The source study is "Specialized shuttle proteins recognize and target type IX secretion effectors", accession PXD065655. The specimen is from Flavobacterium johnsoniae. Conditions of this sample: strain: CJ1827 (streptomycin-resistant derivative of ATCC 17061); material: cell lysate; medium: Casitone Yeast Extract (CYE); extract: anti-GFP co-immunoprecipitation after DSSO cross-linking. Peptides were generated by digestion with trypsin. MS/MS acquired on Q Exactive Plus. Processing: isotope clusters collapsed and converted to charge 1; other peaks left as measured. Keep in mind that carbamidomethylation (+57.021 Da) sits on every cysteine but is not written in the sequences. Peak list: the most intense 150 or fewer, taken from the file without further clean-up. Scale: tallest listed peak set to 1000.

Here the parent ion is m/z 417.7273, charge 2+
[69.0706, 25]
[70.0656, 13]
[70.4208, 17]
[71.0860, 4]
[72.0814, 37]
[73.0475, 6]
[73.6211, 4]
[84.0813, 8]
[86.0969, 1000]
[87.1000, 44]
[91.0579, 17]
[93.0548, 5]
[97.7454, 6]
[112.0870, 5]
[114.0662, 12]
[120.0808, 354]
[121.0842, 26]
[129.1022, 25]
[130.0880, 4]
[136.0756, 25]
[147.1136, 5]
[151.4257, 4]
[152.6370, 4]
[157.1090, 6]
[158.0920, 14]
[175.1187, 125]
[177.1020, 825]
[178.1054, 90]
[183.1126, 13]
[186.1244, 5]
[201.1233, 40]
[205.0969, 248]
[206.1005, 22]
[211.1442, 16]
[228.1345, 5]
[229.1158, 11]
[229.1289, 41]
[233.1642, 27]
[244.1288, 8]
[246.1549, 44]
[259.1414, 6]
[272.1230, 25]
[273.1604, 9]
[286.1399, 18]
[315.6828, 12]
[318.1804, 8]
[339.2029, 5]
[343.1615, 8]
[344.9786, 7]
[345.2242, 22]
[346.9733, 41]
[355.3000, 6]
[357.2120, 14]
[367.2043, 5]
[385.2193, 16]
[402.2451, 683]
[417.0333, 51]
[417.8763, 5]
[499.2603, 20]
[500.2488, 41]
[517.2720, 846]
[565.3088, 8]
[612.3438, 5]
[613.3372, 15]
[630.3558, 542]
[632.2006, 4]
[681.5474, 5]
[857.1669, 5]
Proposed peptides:
* GFIDGVAR [99%]
Error: +0.6 ppm
Matched intensity: 92%
Cleavages seen: 6 of 7
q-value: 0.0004
Observed mass: 833.440 Da
Peak labels:
86.10 imm L/I
517.27 y5
177.10 a2
402.25 y4
630.36 y6
120.08 imm F
205.10 b2
175.12 y1
178.11 a2 13C
87.10 imm L/I 13C
246.15 y2
500.25 y5-NH3
229.13 y2-NH3
201.12 internal-ID-CO
72.08 imm V
121.08 imm F 13C
272.12 internal-DGV
206.10 b2 13C
345.22 y3
499.26 y5-H2O
286.14 internal-IDG
385.22 y4-NH3
158.09 y1-NH3
315.68 y6^2+
229.12 internal-ID
343.16 internal-DGVA
318.18 b3
157.11 y1-H2O
259.14 y5^2+
112.09 imm R-NH3
612.34 y6-H2O
228.13 internal-GVA